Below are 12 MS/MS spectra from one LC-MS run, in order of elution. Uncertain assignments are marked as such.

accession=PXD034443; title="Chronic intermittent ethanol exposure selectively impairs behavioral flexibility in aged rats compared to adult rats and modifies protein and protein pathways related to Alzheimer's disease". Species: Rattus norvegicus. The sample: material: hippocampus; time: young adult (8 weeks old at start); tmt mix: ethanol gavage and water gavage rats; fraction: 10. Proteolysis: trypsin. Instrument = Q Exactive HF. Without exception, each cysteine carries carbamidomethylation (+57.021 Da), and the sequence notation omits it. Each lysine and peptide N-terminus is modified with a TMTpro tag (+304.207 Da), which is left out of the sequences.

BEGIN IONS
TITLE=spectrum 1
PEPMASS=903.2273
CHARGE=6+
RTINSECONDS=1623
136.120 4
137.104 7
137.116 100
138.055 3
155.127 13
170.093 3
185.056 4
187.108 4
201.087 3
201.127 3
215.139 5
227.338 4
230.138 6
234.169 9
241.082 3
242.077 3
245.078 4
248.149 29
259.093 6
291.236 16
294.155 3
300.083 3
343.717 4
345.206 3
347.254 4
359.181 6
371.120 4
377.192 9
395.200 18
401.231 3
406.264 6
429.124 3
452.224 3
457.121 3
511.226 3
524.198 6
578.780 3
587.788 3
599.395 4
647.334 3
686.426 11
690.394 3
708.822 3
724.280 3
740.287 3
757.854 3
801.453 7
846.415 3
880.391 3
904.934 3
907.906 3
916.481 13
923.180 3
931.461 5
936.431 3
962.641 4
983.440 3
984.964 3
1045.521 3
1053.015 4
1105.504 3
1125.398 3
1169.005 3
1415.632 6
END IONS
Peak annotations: no assignments
Plausible peptides: unidentified

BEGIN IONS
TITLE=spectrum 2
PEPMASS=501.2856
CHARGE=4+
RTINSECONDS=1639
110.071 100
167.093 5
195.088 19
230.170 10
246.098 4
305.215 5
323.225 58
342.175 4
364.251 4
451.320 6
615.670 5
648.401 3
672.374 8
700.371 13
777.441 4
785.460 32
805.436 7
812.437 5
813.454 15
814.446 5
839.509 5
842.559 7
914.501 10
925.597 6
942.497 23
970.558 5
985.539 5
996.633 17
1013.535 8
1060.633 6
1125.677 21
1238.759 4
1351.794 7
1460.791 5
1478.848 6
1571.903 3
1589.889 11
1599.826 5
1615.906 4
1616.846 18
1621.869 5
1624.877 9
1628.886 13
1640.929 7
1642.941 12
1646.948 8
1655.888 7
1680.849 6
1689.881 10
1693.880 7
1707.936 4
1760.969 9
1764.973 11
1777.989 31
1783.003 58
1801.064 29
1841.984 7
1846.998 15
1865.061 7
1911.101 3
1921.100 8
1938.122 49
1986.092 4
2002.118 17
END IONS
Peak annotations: no assignments
Plausible peptides: unknown

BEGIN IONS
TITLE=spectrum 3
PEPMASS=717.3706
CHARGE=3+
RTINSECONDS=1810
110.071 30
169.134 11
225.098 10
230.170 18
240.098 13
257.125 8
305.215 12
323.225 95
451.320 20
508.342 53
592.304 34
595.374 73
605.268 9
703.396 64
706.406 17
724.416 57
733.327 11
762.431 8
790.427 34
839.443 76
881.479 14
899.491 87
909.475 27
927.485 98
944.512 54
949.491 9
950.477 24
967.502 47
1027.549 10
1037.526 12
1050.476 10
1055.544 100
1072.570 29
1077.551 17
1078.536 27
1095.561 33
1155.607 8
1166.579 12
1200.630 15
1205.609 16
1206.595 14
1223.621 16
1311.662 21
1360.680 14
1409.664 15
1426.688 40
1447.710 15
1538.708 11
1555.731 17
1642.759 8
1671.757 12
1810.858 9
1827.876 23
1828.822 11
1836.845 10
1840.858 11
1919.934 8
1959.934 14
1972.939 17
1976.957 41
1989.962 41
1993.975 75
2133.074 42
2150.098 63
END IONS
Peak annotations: no assignments
Plausible peptides: none found

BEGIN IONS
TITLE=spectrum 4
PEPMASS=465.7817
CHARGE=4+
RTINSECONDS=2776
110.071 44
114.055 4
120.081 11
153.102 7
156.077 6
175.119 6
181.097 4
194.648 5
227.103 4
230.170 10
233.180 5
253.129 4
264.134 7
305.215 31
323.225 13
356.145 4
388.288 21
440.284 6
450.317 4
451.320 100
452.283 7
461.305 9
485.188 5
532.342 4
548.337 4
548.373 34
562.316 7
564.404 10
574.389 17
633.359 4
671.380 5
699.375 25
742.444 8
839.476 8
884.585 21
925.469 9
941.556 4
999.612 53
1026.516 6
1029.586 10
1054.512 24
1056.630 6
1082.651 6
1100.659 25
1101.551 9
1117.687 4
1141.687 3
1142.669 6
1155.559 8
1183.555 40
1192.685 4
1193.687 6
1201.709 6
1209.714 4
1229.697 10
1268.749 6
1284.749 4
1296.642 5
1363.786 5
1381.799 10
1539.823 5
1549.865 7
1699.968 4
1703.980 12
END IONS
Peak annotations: y1 451.320; y2 548.373; b1 452.283; b2 884.585; b3 999.612; Imm-F 120.081; tag ion 305.215
Plausible peptides: {"FKDSEPPK": "leaning, 70%"}

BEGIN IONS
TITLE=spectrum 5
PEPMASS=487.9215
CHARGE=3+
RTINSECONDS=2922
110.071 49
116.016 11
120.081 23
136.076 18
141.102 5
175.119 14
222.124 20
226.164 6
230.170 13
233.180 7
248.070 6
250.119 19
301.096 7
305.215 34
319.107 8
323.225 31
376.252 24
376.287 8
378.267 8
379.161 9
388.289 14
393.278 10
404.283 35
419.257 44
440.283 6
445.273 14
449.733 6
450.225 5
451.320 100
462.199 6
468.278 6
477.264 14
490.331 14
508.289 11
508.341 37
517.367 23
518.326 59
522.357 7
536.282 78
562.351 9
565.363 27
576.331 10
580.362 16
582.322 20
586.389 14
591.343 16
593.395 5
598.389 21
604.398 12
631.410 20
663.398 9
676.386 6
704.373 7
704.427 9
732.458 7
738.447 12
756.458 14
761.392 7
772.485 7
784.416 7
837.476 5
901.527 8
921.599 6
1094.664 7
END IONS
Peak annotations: no assignments
Plausible peptides: unidentified

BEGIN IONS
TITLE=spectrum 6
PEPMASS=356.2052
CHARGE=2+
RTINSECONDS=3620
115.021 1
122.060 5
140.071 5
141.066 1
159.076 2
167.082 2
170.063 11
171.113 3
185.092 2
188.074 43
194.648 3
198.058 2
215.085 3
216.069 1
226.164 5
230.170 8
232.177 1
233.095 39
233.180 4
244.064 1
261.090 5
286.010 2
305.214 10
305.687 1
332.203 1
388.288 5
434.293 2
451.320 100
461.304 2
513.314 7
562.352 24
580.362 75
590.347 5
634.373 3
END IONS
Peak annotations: no assignments
Plausible peptides: no confident match

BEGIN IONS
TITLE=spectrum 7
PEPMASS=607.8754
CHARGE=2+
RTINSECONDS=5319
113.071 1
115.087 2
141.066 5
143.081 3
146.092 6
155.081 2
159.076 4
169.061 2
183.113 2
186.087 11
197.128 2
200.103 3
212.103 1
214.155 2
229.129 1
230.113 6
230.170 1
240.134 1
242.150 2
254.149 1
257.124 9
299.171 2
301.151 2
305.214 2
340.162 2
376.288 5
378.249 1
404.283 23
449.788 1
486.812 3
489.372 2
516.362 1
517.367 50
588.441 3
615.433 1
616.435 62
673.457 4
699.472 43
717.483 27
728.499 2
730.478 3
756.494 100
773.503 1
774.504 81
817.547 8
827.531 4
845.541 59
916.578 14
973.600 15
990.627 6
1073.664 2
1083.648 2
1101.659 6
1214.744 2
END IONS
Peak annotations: no assignments
Plausible peptides: unassigned

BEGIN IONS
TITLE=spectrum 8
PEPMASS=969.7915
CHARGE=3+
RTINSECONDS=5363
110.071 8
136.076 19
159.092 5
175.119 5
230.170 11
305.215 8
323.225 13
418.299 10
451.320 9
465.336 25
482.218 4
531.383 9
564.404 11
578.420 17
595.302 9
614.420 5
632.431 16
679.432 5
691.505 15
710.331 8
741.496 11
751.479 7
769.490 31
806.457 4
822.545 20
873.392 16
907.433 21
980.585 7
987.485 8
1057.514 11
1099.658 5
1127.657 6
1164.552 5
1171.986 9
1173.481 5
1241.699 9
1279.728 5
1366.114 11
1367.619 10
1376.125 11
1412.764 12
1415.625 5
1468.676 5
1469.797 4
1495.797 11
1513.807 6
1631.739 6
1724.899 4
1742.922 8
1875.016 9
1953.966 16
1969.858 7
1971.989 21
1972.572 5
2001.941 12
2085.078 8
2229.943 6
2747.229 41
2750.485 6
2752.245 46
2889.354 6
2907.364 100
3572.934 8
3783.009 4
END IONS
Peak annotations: no assignments
Plausible peptides: no reliable match

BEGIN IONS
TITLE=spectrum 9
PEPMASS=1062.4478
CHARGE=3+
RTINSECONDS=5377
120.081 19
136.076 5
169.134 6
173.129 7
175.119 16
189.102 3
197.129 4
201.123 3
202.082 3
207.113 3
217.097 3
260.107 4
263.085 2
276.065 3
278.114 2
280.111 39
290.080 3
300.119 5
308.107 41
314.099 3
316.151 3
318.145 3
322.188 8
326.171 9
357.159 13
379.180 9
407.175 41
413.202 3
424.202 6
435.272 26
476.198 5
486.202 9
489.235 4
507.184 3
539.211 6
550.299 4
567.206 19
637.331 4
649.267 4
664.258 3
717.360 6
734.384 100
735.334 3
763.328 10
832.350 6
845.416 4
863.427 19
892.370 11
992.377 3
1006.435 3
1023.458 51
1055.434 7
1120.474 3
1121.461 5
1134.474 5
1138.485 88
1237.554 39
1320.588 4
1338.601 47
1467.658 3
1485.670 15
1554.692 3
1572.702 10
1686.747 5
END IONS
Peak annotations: no assignments
Plausible peptides: unknown

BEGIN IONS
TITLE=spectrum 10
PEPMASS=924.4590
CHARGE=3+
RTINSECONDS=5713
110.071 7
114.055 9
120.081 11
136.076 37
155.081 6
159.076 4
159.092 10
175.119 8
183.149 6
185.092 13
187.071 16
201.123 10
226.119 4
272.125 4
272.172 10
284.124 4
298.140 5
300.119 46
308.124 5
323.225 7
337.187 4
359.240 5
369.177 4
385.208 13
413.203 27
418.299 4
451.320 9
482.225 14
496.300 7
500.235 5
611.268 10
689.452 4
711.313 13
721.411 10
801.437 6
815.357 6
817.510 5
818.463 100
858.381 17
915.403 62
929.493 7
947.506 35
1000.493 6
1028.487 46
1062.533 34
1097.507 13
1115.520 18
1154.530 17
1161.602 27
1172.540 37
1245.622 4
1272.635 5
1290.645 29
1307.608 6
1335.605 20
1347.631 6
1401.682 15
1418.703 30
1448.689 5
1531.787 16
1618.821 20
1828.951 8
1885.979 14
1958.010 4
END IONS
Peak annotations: no assignments
Plausible peptides: unknown

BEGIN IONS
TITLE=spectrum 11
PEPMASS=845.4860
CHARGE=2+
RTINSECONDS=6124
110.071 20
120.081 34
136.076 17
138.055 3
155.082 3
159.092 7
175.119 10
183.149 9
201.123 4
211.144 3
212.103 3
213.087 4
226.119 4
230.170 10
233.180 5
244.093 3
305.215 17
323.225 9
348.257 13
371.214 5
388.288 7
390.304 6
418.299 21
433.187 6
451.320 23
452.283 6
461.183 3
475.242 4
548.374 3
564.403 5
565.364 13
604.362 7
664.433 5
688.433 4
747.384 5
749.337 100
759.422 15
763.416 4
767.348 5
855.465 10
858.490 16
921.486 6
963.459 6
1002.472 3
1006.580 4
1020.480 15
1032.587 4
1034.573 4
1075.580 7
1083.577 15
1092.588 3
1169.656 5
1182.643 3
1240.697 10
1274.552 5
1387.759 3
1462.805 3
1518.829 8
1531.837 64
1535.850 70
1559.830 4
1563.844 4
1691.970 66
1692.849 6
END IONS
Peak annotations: no assignments
Plausible peptides: no peptide assigned

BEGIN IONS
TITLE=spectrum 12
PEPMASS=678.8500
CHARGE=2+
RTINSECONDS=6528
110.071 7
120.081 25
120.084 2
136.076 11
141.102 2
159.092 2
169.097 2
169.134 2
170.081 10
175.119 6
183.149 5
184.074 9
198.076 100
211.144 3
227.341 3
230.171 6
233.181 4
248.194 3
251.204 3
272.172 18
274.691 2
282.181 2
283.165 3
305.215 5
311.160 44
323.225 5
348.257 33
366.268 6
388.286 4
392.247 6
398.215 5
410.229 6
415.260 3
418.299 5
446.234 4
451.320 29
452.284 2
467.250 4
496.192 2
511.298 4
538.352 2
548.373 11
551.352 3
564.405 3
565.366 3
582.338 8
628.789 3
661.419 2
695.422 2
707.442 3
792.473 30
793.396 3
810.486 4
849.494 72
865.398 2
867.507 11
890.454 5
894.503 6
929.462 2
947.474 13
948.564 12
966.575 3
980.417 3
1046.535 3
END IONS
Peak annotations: no assignments
Plausible peptides: unidentified